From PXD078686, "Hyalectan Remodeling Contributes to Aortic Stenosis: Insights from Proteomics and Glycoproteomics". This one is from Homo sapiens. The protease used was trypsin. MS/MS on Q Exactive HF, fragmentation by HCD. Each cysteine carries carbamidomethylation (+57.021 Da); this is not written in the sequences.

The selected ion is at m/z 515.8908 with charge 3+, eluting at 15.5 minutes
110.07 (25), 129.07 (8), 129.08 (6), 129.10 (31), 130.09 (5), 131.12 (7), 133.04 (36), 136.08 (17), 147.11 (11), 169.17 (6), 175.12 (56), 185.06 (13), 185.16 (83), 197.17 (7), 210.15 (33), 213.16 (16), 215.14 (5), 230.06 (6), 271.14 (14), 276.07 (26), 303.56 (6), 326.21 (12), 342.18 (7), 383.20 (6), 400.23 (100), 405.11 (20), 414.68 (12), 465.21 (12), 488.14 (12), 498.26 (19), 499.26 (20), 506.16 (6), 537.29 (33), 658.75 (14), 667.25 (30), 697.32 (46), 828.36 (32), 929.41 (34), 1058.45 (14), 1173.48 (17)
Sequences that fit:
1. VLCDETMCHPQR - secure, 99%
Modified residues: only the fixed ones
Molecular formula: C61H100N20O21S3
Error: -1.8 ppm
Observed mass: 1544.651 Da
Identified fragments:
110.07 25 imm. H
129.07 8 ?
129.08 6 ?
129.10 31 ?
130.09 5 ?
131.12 7 ?
133.04 36 imm. C(cam)
136.08 17 ?
147.11 11 ?
169.17 6 ?
175.12 56 y(1)
185.06 13 ?
185.16 83 a(2)
197.17 7 ?
210.15 33 ?
213.16 16 b(2)
215.14 5 ?
230.06 6 ?
271.14 14 ?
276.07 26 internal CD
303.56 6 ?
326.21 12 ?
342.18 7 ?
383.20 6 y(3)-NH3
400.23 100 y(3)
405.11 20 internal CDE
414.68 12 y(6)(2+)
465.21 12 y(7)(2+)
488.14 12 ?
498.26 19 ?
499.26 20 ?
506.16 6 internal CDET
537.29 33 y(4)
658.75 14 y(10)-NH3(2+)
667.25 30 y(10)(2+)
697.32 46 y(5)
828.36 32 y(6)
929.41 34 y(7)
1058.45 14 y(8)
1173.48 17 y(9)